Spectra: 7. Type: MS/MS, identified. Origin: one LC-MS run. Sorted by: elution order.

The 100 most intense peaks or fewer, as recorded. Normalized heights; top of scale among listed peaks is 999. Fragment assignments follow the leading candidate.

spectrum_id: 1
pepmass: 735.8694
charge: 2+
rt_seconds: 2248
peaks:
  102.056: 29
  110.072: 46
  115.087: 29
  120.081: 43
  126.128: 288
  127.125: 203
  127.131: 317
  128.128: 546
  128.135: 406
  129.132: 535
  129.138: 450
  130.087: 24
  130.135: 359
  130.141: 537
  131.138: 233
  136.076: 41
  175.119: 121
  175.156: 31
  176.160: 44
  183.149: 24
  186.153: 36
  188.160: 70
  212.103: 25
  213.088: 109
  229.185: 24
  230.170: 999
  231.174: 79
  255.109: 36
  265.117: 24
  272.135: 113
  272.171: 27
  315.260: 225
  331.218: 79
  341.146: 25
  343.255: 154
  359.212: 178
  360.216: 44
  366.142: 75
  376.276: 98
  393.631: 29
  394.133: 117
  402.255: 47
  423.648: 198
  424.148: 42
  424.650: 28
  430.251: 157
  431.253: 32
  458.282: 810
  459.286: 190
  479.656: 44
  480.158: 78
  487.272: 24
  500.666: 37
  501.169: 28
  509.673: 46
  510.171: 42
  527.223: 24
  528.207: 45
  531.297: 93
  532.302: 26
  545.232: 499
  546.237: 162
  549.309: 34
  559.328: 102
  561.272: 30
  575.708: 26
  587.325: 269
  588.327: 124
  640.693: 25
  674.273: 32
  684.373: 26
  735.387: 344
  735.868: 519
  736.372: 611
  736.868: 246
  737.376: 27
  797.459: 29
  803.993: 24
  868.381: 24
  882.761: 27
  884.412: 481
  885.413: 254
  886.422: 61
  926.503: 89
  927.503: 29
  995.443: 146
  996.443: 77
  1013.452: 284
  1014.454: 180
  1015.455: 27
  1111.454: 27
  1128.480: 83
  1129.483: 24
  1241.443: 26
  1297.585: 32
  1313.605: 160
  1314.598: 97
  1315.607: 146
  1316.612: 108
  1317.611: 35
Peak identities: 230.17 is whole tag, 458.28 is b2, 736.37 is precursor++ iso1, 128.13 is tag reporter, 130.14 is tag reporter, 129.13 is tag reporter, 735.87 is precursor++, 545.23 is y5, 884.41 is y8, 129.14 is tag reporter, 128.14 is tag reporter, 130.14 is tag reporter, 127.13 is tag reporter, 126.13 is tag reporter, 1013.45 is y9, 587.33 is b3, 885.41 is y8 iso1, 736.87 is precursor++ iso2, 131.14 is tag reporter, 315.26 is a1, 127.13 is tag reporter, 459.29 is b2 iso1, 1014.45 is y9 iso1, 546.24 is y5 iso1, 343.26 is b1, 995.44 is y9-H2O, 588.33 is b3 iso1, 175.12 is y1, 272.14 is y2, 559.33 is a3, 926.50 is b6, 1128.48 is y10, 231.17 is whole tag iso1, 996.44 is y9-H2O iso1, 886.42 is y8 iso2, 528.21 is y5-NH3, 255.11 is y2-NH3, 674.27 is y6, 102.06 is imm. E, 927.50 is b6 iso1, 797.46 is b5, 1015.46 is y9 iso2, 1111.45 is y10-NH3, 737.38 is precursor++ iso3, 684.37 is b4, 527.22 is y5-H2O, 1129.48 is y10 iso1
Proposed sequence: [TMT6plex]-IDEPLEGSED[Dehydrated]R
Reliability: probable
Competing matches: none close
Explained intensity: 77%
Bond coverage: 8 of 10
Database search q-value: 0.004

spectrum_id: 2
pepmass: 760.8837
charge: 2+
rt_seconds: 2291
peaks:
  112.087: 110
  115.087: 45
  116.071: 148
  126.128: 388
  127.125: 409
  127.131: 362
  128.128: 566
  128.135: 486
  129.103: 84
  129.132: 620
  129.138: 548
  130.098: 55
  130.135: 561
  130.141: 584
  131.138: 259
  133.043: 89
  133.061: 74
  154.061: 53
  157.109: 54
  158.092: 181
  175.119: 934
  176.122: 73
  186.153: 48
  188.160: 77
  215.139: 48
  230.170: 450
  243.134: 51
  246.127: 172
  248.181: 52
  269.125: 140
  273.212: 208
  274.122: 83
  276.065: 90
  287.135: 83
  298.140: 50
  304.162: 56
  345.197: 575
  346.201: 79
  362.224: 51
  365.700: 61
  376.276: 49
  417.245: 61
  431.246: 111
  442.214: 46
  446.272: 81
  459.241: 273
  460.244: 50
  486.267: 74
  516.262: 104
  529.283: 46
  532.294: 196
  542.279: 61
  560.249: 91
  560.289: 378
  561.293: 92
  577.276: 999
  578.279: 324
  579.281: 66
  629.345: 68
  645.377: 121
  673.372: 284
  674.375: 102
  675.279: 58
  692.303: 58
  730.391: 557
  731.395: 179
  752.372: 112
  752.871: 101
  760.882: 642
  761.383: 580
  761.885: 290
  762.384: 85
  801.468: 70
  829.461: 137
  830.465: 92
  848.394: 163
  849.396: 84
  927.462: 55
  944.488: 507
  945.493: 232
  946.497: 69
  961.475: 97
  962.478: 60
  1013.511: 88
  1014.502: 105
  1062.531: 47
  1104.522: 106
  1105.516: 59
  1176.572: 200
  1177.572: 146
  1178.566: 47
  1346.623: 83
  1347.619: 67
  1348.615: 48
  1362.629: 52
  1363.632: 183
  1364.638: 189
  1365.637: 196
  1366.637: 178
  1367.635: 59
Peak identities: 577.28 is y4, 175.12 is y1, 760.88 is precursor++, 129.13 is tag reporter, 130.14 is tag reporter, 761.38 is precursor++ iso1, 345.20 is b1, 128.13 is tag reporter, 130.14 is tag reporter, 730.39 is b5, 129.14 is tag reporter, 944.49 is b7, 128.14 is tag reporter, 230.17 is whole tag, 127.13 is tag reporter, 126.13 is tag reporter, 560.29 is b3, 127.13 is tag reporter, 578.28 is y4 iso1, 761.89 is precursor++ iso2, 673.37 is b4, 459.24 is b2, 131.14 is tag reporter, 945.49 is b7 iso1, 1176.57 is y10, 532.29 is a3, 158.09 is y1-NH3, 731.40 is b5 iso1, 246.13 is internal C[Carbamidomethyl]I-CO, 848.39 is y7, 1177.57 is y10 iso1, 829.46 is b6, 645.38 is a4, 752.37 is precursor-NH3++, 431.25 is a2, 112.09 is imm. R-NH3, 1104.52 is b8, 674.38 is b4 iso1, 752.87 is precursor-NH3++ iso1, 961.48 is y8, 830.47 is b6 iso1, 561.29 is b3 iso1, 560.25 is y4-NH3, 276.07 is internal DC[Carbamidomethyl], 133.04 is imm. C(cam), 762.38 is precursor++ iso3, 849.40 is y7 iso1, 287.14 is y2-NH3, 274.12 is internal C[Carbamidomethyl]I, 346.20 is b1 iso1, 176.12 is y1 iso1, 801.47 is a6, 946.50 is b7 iso2, 579.28 is y4 iso2, 542.28 is b3-H2O, 417.25 is y3, 962.48 is y8 iso1, 1105.52 is b8 iso1, 675.28 is y5-NH3, 692.30 is y5, 304.16 is y2, 927.46 is b7-NH3, 157.11 is y1-H2O, 243.13 is internal IE, 460.24 is b2 iso1, 215.14 is internal TL, 1178.57 is y10 iso2, 1062.53 is y9, 442.21 is b2-NH3
Proposed sequence: [TMT6plex]-DNTLGVDC[Carbamidomethyl]IER
Reliability: secure
Competing matches: none close
Explained intensity: 85%
Bond coverage: 10 of 10
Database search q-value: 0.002

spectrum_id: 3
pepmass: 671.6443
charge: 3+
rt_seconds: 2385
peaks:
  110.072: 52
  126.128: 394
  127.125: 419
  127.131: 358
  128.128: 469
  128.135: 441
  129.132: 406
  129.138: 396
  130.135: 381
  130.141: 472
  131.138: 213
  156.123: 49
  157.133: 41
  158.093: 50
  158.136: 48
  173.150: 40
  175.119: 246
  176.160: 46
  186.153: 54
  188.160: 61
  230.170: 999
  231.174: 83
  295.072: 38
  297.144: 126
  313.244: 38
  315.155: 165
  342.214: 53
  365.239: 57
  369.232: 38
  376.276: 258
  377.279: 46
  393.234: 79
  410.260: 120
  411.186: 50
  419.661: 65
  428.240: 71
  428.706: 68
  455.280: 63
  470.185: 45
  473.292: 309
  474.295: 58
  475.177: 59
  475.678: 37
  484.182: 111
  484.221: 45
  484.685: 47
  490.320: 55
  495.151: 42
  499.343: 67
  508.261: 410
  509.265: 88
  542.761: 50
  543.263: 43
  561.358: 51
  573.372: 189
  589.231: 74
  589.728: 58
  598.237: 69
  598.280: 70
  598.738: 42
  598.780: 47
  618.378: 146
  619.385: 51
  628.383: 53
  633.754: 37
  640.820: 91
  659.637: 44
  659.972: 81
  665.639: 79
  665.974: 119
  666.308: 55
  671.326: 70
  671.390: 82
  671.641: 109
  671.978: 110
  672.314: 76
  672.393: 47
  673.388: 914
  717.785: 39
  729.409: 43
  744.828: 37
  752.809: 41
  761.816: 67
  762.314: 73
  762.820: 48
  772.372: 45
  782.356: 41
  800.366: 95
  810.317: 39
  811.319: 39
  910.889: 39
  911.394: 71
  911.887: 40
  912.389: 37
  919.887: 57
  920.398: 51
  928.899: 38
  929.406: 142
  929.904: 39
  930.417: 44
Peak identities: 230.17 is whole tag, 130.14 is tag reporter, 128.13 is tag reporter, 128.14 is tag reporter, 127.13 is tag reporter, 508.26 is b2, 129.13 is tag reporter, 129.14 is tag reporter, 126.13 is tag reporter, 130.14 is tag reporter, 127.13 is tag reporter, 473.29 is y2-NH3, 376.28 is y1, 131.14 is tag reporter, 618.38 is y4, 929.41 is b5, 665.97 is precursor-NH3+++, 671.98 is precursor+++ iso1, 671.64 is precursor+++, 800.37 is b4, 509.27 is b2 iso1, 231.17 is whole tag iso1, 665.64 is precursor-H2O+++, 393.23 is b1, 672.31 is precursor+++ iso2, 911.39 is b5-H2O, 598.28 is y9-H2O++, 474.30 is y2-NH3 iso1, 365.24 is a1, 666.31 is precursor-NH3+++ iso1, 490.32 is y2, 619.39 is y4 iso1, 561.36 is y3, 542.76 is y8++, 598.78 is y9-H2O++ iso1, 377.28 is y1 iso1, 484.22 is y7-H2O++, 772.37 is a4, 930.42 is b5 iso1, 543.26 is y8++ iso1, 729.41 is y5-H2O, 782.36 is b4-H2O, 744.83 is y11-NH3++
Proposed sequence: [TMT6plex]-YDYEEVEAEGANK[TMT6plex], carrying a calcium ion in place of two protons (+37.947 Da) at an undetermined site
Reliability: probable
Competing matches: none close

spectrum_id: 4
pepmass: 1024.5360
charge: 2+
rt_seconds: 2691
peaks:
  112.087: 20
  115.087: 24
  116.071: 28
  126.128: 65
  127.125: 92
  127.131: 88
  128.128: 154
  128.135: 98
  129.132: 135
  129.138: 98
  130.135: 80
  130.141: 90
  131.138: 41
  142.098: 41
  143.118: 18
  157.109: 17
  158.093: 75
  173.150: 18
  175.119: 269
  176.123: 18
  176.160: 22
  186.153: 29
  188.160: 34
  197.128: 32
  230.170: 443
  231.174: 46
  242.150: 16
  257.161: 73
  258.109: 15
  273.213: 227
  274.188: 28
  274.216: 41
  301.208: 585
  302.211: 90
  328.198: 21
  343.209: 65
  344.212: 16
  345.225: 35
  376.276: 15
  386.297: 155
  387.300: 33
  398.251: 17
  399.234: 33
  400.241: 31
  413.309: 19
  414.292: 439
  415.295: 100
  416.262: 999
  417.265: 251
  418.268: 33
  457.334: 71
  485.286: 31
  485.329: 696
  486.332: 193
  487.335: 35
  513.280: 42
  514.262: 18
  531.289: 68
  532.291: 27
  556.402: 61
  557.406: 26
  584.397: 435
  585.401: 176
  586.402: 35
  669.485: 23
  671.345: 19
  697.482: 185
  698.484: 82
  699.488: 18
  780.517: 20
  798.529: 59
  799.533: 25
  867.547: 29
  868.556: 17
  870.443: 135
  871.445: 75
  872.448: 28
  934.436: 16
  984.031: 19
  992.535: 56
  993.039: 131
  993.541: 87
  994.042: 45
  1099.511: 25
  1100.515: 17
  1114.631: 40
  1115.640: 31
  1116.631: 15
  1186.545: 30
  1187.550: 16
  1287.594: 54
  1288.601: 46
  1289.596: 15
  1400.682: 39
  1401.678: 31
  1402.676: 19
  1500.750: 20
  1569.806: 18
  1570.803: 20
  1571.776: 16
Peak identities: 416.26 is y4, 485.33 is b3, 301.21 is b1, 230.17 is whole tag, 414.29 is b2, 584.40 is b4, 175.12 is y1, 417.27 is y4 iso1, 273.21 is a1, 486.33 is b3 iso1, 697.48 is b5, 585.40 is b4 iso1, 386.30 is a2, 128.13 is tag reporter, 129.13 is tag reporter, 870.44 is y9-CH4SO, 993.04 is precursor-CH4SO++ iso1, 415.30 is b2 iso1, 128.14 is tag reporter, 129.14 is tag reporter, 127.13 is tag reporter, 302.21 is b1 iso1, 130.14 is tag reporter, 127.13 is tag reporter, 993.54 is precursor-CH4SO++ iso2, 698.48 is b5 iso1, 130.14 is tag reporter, 871.45 is y9-CH4SO iso1, 158.09 is y1-NH3, 257.16 is y2-NH3, 457.33 is a3, 531.29 is y5, 126.13 is tag reporter, 556.40 is a4, 798.53 is b6, 992.54 is precursor-CH4SO++, 1287.59 is y14-CH4SO, 231.17 is whole tag iso1, 1288.60 is y14-CH4SO iso1, 994.04 is precursor-CH4SO++ iso3, 131.14 is tag reporter, 274.22 is a1 iso1, 1114.63 is b10, 1400.68 is y15-CH4SO, 586.40 is b4 iso2, 487.34 is b3 iso2, 345.23 is y3, 399.23 is y4-NH3, 387.30 is a2 iso1, 418.27 is y4 iso2, 1115.64 is b10 iso1, 1401.68 is y15-CH4SO iso1, 1186.55 is y13-CH4SO, 867.55 is b7-H2O, 274.19 is y2, 872.45 is y9-CH4SO iso2, 532.29 is y5 iso1, 557.41 is a4 iso1, 799.53 is b6 iso1, 1099.51 is y12-CH4SO, 669.49 is a5, 328.20 is y3-NH3, 112.09 is imm. R-NH3, 1500.75 is b14-NH3, 780.52 is b6-H2O, 1402.68 is y15-CH4SO iso2, 671.35 is y7-CH4SO, 514.26 is y5-NH3, 176.12 is y1 iso1, 699.49 is b5 iso2, 1100.52 is y12-CH4SO iso1, 398.25 is y4-H2O, 868.56 is b7-H2O iso1, 157.11 is y1-H2O, 1187.55 is y13-CH4SO iso1, 934.44 is y9, 242.15 is internal AAV, 1289.60 is y14-CH4SO iso2, 258.11 is internal N[Deamidated]AA
Proposed sequence: [TMT6plex]-AIAVLTSGGDAQGM[Oxidation]N[Deamidated]AAVR
Reliability: secure
Competing matches: none close
Explained intensity: 94%
Bond coverage: 12 of 18
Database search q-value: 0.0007

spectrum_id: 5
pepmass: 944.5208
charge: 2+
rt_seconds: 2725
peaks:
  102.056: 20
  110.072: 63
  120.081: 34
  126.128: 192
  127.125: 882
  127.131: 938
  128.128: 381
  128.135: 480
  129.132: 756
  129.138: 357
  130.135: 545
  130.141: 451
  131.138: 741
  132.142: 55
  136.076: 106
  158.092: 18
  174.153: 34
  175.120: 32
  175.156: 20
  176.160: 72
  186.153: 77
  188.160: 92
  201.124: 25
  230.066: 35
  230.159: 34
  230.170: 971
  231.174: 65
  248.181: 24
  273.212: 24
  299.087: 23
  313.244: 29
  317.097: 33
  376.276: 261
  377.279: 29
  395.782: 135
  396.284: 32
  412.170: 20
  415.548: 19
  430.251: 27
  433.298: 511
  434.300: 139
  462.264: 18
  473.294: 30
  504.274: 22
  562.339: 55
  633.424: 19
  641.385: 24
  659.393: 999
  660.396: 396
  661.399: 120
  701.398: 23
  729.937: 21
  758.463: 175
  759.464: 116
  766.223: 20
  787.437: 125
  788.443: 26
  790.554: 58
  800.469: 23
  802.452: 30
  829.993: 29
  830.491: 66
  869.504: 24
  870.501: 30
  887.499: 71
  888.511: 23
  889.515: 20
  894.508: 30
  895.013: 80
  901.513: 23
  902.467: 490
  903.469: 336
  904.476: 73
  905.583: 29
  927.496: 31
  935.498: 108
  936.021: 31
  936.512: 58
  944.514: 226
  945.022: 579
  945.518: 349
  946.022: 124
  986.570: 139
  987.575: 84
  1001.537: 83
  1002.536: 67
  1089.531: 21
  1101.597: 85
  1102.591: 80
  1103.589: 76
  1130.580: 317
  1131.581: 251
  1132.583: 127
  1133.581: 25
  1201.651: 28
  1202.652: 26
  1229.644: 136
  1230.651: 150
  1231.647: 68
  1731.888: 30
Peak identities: 659.39 is y4, 230.17 is whole tag, 127.13 is tag reporter, 127.13 is tag reporter, 129.13 is tag reporter, 131.14 is tag reporter, 130.14 is tag reporter, 433.30 is y2, 902.47 is b5, 128.14 is tag reporter, 130.14 is tag reporter, 660.40 is y4 iso1, 128.13 is tag reporter, 129.14 is tag reporter, 903.47 is b5 iso1, 1130.58 is b7, 376.28 is y1, 1131.58 is b7 iso1, 944.51 is precursor++, 126.13 is tag reporter, 758.46 is y5, 1230.65 is b8 iso1, 986.57 is y7, 434.30 is y2 iso1, 1229.64 is b8, 1132.58 is b7 iso2, 787.44 is b4, 661.40 is y4 iso2, 759.46 is y5 iso1, 1101.60 is y8, 987.58 is y7 iso1, 1001.54 is b6, 1102.59 is y8 iso1, 1103.59 is y8 iso2, 904.48 is b5 iso2, 887.50 is y6, 1231.65 is b8 iso2, 1002.54 is b6 iso1, 231.17 is whole tag iso1, 132.14 is tag reporter iso1, 562.34 is y3, 377.28 is y1 iso1, 1201.65 is a8, 788.44 is b4 iso1, 1202.65 is a8 iso1, 201.12 is internal SL, 1133.58 is b7 iso3, 641.39 is y4-H2O, 102.06 is imm. E
Proposed sequence: [TMT6plex]-ESLK[Succinyl]DVEVPEGK[TMT6plex]
Reliability: probable
Competing matches: none close
Explained intensity: 81%
Bond coverage: 8 of 11
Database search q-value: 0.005

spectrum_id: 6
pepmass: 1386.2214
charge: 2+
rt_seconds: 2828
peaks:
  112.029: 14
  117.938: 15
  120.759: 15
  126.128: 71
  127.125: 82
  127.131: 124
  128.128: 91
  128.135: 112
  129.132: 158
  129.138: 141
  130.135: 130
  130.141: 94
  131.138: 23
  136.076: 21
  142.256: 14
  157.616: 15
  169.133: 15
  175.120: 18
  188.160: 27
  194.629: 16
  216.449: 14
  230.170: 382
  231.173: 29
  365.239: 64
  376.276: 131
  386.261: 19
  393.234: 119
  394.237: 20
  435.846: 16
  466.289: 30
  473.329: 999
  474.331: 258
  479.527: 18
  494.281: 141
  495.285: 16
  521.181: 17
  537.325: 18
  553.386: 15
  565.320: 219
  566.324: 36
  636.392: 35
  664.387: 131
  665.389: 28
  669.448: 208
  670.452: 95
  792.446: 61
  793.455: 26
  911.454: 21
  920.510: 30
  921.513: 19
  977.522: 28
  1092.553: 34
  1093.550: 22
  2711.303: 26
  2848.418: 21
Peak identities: 473.33 is y2, 230.17 is whole tag, 474.33 is y2 iso1, 565.32 is b3, 669.45 is y4, 129.13 is tag reporter, 129.14 is tag reporter, 494.28 is b2, 376.28 is y1, 664.39 is b4, 130.14 is tag reporter, 127.13 is tag reporter, 393.23 is b1, 128.14 is tag reporter, 670.45 is y4 iso1, 130.14 is tag reporter, 128.13 is tag reporter, 127.13 is tag reporter, 126.13 is tag reporter, 365.24 is a1, 792.45 is b5, 566.32 is b3 iso1, 636.39 is a4, 1092.55 is b8, 466.29 is a2, 920.51 is b6, 231.17 is whole tag iso1, 665.39 is b4 iso1, 977.52 is b7, 793.46 is b5 iso1, 131.14 is tag reporter, 1093.55 is b8 iso1, 136.08 is imm. Y, 394.24 is b1 iso1, 921.51 is b6 iso1, 537.33 is a3, 495.29 is b2 iso1
Proposed sequence: [TMT6plex]-YTAVQQGN[Deamidated]M[Oxidation]AVTVTYGGDPVPK[TMT6plex]
Reliability: probable
Competing matches: none close
Explained intensity: 93%
Bond coverage: 11 of 21

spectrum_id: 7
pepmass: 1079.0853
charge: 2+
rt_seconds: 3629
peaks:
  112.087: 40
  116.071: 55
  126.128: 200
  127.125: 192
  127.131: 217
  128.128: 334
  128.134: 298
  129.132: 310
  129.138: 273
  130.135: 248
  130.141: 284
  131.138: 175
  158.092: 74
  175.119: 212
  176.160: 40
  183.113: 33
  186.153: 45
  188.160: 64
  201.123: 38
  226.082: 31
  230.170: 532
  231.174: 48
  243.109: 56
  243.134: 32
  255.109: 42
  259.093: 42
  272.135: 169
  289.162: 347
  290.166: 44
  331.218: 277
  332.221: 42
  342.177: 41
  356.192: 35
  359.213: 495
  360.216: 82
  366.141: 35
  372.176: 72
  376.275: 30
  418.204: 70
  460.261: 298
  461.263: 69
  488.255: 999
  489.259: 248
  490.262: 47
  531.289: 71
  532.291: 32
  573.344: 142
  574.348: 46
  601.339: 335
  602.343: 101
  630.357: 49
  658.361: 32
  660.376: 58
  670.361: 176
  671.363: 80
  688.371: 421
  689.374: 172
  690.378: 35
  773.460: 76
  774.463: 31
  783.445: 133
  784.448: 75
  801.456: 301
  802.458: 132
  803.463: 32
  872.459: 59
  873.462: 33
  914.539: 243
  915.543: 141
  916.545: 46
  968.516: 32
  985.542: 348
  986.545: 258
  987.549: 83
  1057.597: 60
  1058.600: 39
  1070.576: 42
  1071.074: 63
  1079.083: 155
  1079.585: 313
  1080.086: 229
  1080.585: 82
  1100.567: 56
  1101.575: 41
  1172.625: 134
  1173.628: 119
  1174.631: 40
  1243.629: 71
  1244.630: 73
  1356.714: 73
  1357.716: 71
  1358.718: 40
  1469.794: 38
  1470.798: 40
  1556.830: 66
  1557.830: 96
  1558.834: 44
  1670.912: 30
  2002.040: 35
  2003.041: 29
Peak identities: 488.26 is b2, 230.17 is whole tag, 359.21 is b1, 688.37 is b4, 985.54 is y8, 289.16 is y2, 601.34 is b3, 128.13 is tag reporter, 1079.59 is precursor++ iso1, 129.13 is tag reporter, 801.46 is b5, 460.26 is a2, 128.13 is tag reporter, 130.14 is tag reporter, 331.22 is a1, 129.14 is tag reporter, 986.55 is y8 iso1, 489.26 is b2 iso1, 130.14 is tag reporter, 914.54 is b6, 1080.09 is precursor++ iso2, 127.13 is tag reporter, 175.12 is y1, 126.13 is tag reporter, 127.13 is tag reporter, 670.36 is b4-H2O, 131.14 is tag reporter, 689.37 is b4 iso1, 272.14 is y2-NH3, 1079.08 is precursor++, 573.34 is a3, 915.54 is b6 iso1, 1172.63 is b8, 783.45 is b5-H2O, 802.46 is b5 iso1, 1173.63 is b8 iso1, 602.34 is b3 iso1, 1557.83 is y13 iso1, 987.55 is y8 iso2, 360.22 is b1 iso1, 1080.59 is precursor++ iso3, 671.36 is b4-H2O iso1, 773.46 is a5, 784.45 is b5-H2O iso1, 158.09 is y1-NH3, 1244.63 is y10 iso1, 1356.71 is y11, 372.18 is internal LE[Methyl]D, 1357.72 is y11 iso1, 531.29 is y4, 1243.63 is y10, 418.20 is y3, 461.26 is a2 iso1, 1556.83 is y13, 1071.07 is precursor-NH3++ iso1, 1057.60 is b7, 872.46 is y7, 660.38 is a4, 1100.57 is y9, 243.11 is internal NQ, 630.36 is y5, 231.17 is whole tag iso1, 490.26 is b2 iso2, 574.35 is a3 iso1, 916.55 is b6 iso2, 290.17 is y2 iso1, 1558.83 is y13 iso2, 1070.58 is precursor-NH3++, 259.09 is internal E[Methyl]D, 332.22 is a1 iso1, 342.18 is internal NQV, 1101.58 is y9 iso1, 1470.80 is y12 iso1, 1174.63 is b8 iso2, 112.09 is imm. R-NH3, 1358.72 is y11 iso2, 1058.60 is b7 iso1, 1469.79 is y12, 201.12 is internal IS, 356.19 is internal LNQ, 690.38 is b4 iso2, 873.46 is y7 iso1, 183.11 is internal IS-H2O, 803.46 is b5 iso2, 968.52 is y8-NH3, 532.29 is y4 iso1, 243.13 is internal EI, 774.46 is a5 iso1
Proposed sequence: [TMT6plex]-EEISLLE[Methyl]DLNQVIENR
Reliability: probable
Competing matches: none close
Explained intensity: 96%
Bond coverage: 14 of 15
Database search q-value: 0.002

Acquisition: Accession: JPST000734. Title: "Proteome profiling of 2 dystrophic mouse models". The sample analysed here came from Mus musculus. Sample details: strain: C57BL/6 background; material: tibialis anterior muscle; health: mixed: healthy and Duchenne muscular dystrophy models; multiplexed genotypes: wild type, mdx, mdx52 (3 mice each); fraction: IEF fraction 11. The protease used was trypsin. Peptides were fragmented with HCD and the spectra were recorded on Q Exactive.